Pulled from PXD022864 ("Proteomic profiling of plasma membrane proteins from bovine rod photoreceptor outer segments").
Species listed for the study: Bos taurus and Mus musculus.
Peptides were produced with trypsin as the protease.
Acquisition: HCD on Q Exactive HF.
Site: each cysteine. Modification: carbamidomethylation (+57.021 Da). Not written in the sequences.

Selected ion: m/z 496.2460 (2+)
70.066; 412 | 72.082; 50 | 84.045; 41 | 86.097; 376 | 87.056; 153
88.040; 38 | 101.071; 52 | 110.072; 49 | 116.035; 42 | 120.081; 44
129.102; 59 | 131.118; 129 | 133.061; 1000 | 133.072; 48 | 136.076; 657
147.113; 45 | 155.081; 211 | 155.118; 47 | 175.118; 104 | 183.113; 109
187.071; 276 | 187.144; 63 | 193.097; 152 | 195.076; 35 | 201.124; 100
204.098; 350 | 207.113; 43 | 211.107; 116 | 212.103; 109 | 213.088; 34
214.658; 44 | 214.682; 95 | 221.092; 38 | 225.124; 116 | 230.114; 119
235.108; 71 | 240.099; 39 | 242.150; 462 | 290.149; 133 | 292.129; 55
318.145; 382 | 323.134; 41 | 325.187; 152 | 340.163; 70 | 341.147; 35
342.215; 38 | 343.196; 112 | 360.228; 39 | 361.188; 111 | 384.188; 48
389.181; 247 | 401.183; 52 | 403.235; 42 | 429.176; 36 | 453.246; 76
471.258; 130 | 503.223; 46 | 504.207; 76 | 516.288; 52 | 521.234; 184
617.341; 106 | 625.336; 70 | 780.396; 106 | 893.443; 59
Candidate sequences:
* IQTQPGYAN - very strong, 99%
Modifications: none
Molecular formula: C43H66N12O15
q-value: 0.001
Neutral mass: 990.477 Da
Residues whose order the peaks leave open: I1-Q2, P5-G6
Fragment matches:
70.066; 412 <imm(P)> | 72.082; 50 <n/a> | 84.045; 41 <imm(Q-NH3)> | 86.097; 376 <imm(L/I)> | 87.056; 153 <imm(N)>
88.040; 38 <n/a> | 101.071; 52 <imm(Q)> | 110.072; 49 <n/a> | 116.035; 42 <y1-NH3> | 120.081; 44 <n/a>
129.102; 59 <n/a> | 131.118; 129 <n/a> | 133.061; 1000 <y1> | 133.072; 48 <n/a> | 136.076; 657 <imm(Y)>
147.113; 45 <n/a> | 155.081; 211 <int PG> | 155.118; 47 <n/a> | 175.118; 104 <n/a> | 183.113; 109 <n/a>
187.071; 276 <y2-NH3> | 187.144; 63 <n/a> | 193.097; 152 <int GY-CO> | 195.076; 35 <n/a> | 201.124; 100 <n/a>
204.098; 350 <y2> | 207.113; 43 <int YA-CO> | 211.107; 116 <n/a> | 212.103; 109 <int QT-H2O> | 213.088; 34 <n/a>
214.658; 44 <n/a> | 214.682; 95 <n/a> | 221.092; 38 <int GY> | 225.124; 116 <b2-NH3> | 230.114; 119 <int QT>
235.108; 71 <int YA> | 240.099; 39 <n/a> | 242.150; 462 <b2> | 290.149; 133 <n/a> | 292.129; 55 <int GYA>
318.145; 382 <int PGY> | 323.134; 41 <n/a> | 325.187; 152 <b3-H2O> | 340.163; 70 <n/a> | 341.147; 35 <n/a>
342.215; 38 <n/a> | 343.196; 112 <b3> | 360.228; 39 <n/a> | 361.188; 111 <n/a> | 384.188; 48 <int TQPG>
389.181; 247 <int PGYA> | 401.183; 52 <n/a> | 403.235; 42 <n/a> | 429.176; 36 <n/a> | 453.246; 76 <b4-H2O>
471.258; 130 <b4> | 503.223; 46 <n/a> | 504.207; 76 <y5-NH3> | 516.288; 52 <n/a> | 521.234; 184 <y5>
617.341; 106 <n/a> | 625.336; 70 <b6> | 780.396; 106 <n/a> | 893.443; 59 <n/a>